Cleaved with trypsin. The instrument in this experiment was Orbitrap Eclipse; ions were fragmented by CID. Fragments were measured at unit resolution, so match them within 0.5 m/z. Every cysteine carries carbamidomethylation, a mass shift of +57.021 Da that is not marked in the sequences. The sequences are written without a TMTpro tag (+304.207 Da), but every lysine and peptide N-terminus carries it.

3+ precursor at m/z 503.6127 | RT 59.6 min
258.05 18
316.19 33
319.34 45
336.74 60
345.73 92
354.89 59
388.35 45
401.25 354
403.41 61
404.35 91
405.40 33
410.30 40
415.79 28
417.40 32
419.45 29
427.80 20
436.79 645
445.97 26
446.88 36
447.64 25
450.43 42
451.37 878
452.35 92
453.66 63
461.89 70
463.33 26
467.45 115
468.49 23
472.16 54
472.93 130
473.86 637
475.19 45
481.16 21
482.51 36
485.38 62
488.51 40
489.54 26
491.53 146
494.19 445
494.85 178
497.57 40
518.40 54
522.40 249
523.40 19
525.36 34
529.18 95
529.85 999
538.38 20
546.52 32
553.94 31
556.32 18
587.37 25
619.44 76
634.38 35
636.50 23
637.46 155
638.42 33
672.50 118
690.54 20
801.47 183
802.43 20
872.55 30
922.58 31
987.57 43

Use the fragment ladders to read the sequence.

Precursor (3+) at m/z 503.6127: neutral mass 1507.816 Da.

y series from the C-terminal end, starting value H2O + H+ (19.018):
y1 451.37: +432.35 = K(+304.21)
y2 522.40: +71.03 = A
y3 637.46: +115.06 = D
End of the y ladder to MH+: 871.36 = an unresolved gap

Reading from the N-terminal end, the b series starts at a proton (1.007):
b2 525.36: +524.35 = a gap that fits G + Y, after taking off the terminal +304.21 (order open)
b3 672.50: +147.14 = F
b4 801.47: +128.97 = E
b5 872.55: +71.08 = A
b6 987.57: +115.02 = D
From the last b ion to the whole peptide (MH+, less water): 503.24 = a gap that fits A + K(+304.21) (order open)

What the steps support is {524.35}FEADAK; they leave the rest open.

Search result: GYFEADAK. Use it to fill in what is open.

524.35: [TMTpro]-GY, 524.292 by calculation
Calculated mass 1507.817 Da; observed 1507.816 Da.

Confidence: 99%
Annotation: y4-H2O^2+ 345.73, y4^2+ 354.89, b4^2+ 401.25, y5^2+ 419.45, b5^2+ 436.79, y1 451.37, y1 isotope 452.35, b6^2+ 494.19, y2 522.40, y2 isotope 523.40, b2 525.36, b7^2+ 529.85, y3-H2O 619.44, y3 637.46, y3 isotope 638.42, b3 672.50, b4 801.47, b4 isotope 802.43, b5 872.55, b6 987.57